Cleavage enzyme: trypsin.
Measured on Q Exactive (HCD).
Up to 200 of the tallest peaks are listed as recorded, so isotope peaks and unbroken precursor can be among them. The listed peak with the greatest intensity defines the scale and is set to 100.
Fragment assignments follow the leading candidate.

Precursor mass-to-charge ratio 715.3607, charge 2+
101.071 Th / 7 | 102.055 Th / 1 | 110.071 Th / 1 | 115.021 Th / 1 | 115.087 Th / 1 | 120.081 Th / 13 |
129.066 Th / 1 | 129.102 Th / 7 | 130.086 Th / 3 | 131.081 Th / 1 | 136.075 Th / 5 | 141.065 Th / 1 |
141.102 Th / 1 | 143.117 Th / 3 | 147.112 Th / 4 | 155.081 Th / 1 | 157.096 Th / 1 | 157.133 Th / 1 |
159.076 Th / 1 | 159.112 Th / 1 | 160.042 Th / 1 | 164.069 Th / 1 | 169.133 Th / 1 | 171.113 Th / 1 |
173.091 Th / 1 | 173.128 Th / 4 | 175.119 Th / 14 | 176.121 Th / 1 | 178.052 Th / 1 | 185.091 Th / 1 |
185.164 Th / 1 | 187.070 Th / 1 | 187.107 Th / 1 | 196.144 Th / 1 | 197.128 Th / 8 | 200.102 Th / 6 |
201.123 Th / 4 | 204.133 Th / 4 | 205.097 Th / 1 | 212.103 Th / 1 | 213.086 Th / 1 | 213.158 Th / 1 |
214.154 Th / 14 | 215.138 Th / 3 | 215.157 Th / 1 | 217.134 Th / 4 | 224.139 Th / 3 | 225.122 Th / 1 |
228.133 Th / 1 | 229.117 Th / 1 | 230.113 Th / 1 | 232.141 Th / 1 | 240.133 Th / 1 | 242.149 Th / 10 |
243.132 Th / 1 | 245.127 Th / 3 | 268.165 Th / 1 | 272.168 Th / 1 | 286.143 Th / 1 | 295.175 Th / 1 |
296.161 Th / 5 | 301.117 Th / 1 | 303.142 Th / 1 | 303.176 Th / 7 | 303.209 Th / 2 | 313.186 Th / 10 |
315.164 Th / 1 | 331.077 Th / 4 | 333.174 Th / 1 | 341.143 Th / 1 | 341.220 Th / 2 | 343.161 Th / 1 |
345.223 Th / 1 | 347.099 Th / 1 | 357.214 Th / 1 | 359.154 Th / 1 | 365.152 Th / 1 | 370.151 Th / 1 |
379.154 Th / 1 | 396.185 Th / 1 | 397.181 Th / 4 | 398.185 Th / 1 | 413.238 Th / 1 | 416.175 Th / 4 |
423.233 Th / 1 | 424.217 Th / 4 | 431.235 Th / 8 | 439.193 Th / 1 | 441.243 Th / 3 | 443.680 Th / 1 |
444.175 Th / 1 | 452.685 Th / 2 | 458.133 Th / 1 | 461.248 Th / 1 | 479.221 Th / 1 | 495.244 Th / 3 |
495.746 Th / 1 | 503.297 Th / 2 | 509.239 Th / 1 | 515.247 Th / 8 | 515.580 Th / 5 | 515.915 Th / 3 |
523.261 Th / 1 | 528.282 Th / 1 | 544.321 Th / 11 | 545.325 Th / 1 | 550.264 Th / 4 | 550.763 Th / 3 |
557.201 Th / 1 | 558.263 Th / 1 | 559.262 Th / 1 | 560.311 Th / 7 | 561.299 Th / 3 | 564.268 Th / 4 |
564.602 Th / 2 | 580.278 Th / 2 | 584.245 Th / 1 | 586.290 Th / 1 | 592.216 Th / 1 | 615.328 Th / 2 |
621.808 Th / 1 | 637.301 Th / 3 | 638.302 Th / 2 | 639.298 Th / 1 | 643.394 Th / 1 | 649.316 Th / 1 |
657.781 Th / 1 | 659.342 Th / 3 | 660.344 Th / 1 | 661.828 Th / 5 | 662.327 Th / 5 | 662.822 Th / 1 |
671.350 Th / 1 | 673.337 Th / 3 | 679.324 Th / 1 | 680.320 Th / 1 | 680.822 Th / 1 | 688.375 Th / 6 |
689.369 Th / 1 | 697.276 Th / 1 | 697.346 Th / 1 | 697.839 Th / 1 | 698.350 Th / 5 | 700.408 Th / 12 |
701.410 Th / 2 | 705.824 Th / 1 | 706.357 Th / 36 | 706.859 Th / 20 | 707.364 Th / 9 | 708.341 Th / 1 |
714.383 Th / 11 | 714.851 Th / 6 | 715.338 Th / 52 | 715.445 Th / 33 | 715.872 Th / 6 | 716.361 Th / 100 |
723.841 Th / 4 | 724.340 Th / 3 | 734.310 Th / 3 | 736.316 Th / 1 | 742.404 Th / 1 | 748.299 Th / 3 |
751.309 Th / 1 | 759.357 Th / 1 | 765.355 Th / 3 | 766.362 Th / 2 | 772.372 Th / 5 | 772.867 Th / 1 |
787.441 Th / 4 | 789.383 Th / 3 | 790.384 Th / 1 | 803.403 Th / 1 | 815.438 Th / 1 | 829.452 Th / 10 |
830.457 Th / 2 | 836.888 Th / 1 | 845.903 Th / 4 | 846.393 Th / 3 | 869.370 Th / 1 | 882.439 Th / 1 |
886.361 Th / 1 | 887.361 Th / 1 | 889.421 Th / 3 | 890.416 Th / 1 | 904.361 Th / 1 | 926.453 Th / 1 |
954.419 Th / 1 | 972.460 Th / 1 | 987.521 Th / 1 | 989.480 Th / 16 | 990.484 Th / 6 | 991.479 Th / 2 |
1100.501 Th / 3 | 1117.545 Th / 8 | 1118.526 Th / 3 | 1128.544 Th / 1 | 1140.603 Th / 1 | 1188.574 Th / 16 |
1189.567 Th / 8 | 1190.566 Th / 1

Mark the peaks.
y1 at 175.119; y2 at 303.176; y3 at 431.235; y4 at 544.321; y5 at 643.394; y6 at 700.408; y7 at 829.452; y8 at 989.480; y8^2+ at 495.244; y9 at 1117.545; y10 at 1188.574; b2 at 242.149; b3 at 313.186; b4 at 441.243; y8-17 at 972.460; y9-18^2+ at 550.264; b2-18 at 224.139; b2-17 at 225.122; b3-18 at 295.175; b3-17 at 296.161; b4-18 at 423.233; b4-17 at 424.217; b5-17 at 584.245; a1 at 101.071; a2 at 214.154; prec-18^2+ at 706.357; int(GV-28) at 129.102; int(GV) at 157.096; int(EG-28) at 159.076; int(VL-28) at 185.164; int(EG) at 187.070; int(AQ) at 200.102; int(VL) at 213.158; int(VLQ) at 341.220; int(C(+57.02)EG) at 347.099; imm(E) at 102.055; y1 M+1 at 176.121; a2 M+1 at 215.157; y8^2+ M+1 at 495.746; y4 M+1 at 545.325; y9-18^2+ M+1 at 550.763; y6 M+1 at 701.410; prec-18^2+ M+1 at 706.859; prec-18^2+ M+2 at 707.364; y7 M+1 at 830.457; y8 M+1 at 990.484; y8 M+2 at 991.479; y10 M+1 at 1189.567; y10 M+2 at 1190.566

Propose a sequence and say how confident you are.
QLAQC(+57.02)EGVLQQR (99%)

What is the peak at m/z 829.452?
It is y7 at m/z 829.452: the last 7 residues (EGVLQQR), charge 1+.

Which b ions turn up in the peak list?
b2, b3 and b4.